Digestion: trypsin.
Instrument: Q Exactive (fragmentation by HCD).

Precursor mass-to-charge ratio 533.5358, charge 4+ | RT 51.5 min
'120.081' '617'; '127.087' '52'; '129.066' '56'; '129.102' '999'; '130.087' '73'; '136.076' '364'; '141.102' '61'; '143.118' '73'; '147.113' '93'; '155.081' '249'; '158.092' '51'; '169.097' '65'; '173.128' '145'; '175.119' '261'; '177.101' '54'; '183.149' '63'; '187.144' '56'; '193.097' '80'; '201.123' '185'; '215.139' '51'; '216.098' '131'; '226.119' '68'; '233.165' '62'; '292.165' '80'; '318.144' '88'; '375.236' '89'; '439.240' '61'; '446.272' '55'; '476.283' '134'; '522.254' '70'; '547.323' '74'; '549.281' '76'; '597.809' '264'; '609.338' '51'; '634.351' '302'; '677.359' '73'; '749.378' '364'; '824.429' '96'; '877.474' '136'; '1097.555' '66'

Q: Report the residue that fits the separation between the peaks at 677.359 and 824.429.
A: The gap amounts to 147.070; the matching residue is phenylalanine (F) at residue mass 147.068.

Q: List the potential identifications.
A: TNYKGIFLPGYKDSATSLR (confidence 99%)

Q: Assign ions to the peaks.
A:
y1 175.119
y3 375.236
y4 476.283
y5 547.323
y6 634.351
y7 749.378
y8 877.474
y8++ 439.240
y10 1097.555
y10++ 549.281
y11++ 597.809
b2 216.098
b6 677.359
b7 824.429
y1-NH3 158.092
int(PG-CO) 127.087
int(PG) 155.081
int(SL-CO) 173.128
int(SL) 201.123
int(YK) 292.165
int(PGY) 318.144
imm F 120.081
imm Y 136.076